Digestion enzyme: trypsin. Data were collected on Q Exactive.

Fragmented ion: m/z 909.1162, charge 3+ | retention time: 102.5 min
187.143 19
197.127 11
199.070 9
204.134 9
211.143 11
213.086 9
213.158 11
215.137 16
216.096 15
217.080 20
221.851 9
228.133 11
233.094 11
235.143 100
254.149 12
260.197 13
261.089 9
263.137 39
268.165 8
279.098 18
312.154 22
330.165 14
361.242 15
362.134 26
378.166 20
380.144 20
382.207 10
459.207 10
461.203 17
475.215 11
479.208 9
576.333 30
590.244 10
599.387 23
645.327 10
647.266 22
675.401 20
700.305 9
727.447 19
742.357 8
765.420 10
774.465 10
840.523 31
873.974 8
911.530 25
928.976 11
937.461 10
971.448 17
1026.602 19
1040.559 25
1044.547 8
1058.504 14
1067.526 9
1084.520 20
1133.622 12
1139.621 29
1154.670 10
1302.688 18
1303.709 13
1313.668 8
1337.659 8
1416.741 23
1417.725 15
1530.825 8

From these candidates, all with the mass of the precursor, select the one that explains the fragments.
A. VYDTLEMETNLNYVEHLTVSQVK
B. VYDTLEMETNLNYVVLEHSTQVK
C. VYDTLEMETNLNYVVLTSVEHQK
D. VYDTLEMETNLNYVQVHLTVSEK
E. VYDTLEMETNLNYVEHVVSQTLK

Answer: E

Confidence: 0.99
Interpreted peaks:
187.143	internal TL-28
197.127	internal TL-18
199.070	internal DT-18
215.137	internal TL
216.096	internal TN
217.080	internal DT
228.133	internal NL
233.094	internal EM-28
235.143	a2
260.197	y2
261.089	internal EM
263.137	b2
279.098	internal YD
312.154	internal DTL-18
330.165	internal DTL
361.242	y3
362.134	internal MET
378.166	b3
380.144	internal YDT
459.207	internal DTLE
461.203	b4-18
479.208	b4
576.333	y5
675.401	y6
765.420	y13^2
774.465	y7
911.530	y8
928.976	y16-17^2
1040.559	y9
1058.504	y18-18^2
1067.526	y18^2
1139.621	y10
1302.688	y11
1416.741	y12